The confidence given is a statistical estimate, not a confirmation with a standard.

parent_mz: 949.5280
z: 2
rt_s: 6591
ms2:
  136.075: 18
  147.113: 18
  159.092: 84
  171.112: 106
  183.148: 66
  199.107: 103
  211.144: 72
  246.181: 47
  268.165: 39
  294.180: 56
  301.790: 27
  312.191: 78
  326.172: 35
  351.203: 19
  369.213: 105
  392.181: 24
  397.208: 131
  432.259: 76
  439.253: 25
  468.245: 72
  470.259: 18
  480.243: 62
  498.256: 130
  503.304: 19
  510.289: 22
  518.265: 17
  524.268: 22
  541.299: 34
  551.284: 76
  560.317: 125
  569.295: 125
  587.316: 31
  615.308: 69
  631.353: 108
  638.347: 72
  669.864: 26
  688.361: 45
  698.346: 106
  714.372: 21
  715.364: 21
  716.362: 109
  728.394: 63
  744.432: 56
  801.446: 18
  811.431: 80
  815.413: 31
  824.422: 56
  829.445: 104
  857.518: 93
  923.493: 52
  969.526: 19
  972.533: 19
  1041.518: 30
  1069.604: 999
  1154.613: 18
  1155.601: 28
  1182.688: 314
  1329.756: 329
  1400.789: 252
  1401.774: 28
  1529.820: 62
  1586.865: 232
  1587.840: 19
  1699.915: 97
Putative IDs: {"TPLGEAFLPDLLAGAWVK": "confident"}
Error: +3.4 ppm | Backbone bonds with an ion: 15 of 17 | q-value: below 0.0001 | Protein match: Uncharacterized protein (SMACR_03273, A0A8S9A4T7) | Protein positions: 385-402
What each peak is:
mz,ion
147.113,y1
159.092,imm. W
171.112,a2
183.148,int PL-CO
199.107,b2
211.144,int PL
246.181,y2
268.165,int PLG
294.180,b3-H2O
312.191,b3
326.172,int LPD
351.203,b4-H2O
369.213,b4
397.208,int PLGE
432.259,y3
439.253,int LPDL
468.245,int PLGEA
470.259,a5
480.243,b5-H2O
498.256,b5
503.304,y4
510.289,int PDLLA
541.299,a6
551.284,b6-H2O
560.317,y5
569.295,b6
615.308,int PLGEAF
631.353,y6
688.361,a7
698.346,b7-H2O
716.362,b7
744.432,y7
801.446,a8
811.431,b8-H2O
829.445,b8
857.518,y8
1041.518,b10
1069.604,y10
1154.613,b11
1182.688,y11
1329.756,y12
1400.789,y13
1529.820,y14
1586.865,y15
1699.915,y16

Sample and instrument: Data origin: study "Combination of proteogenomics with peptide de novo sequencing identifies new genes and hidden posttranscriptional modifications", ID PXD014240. The sample was obtained from Sordaria macrospora. Experimental condition: strain: R19027 (wild type); genotype: wild type; genome: PRJNA391581; material: mycelium; time: 7 days; medium: BMM liquid medium; method: trypsin digestion, pH 8. Proteins were cut into peptides with trypsin.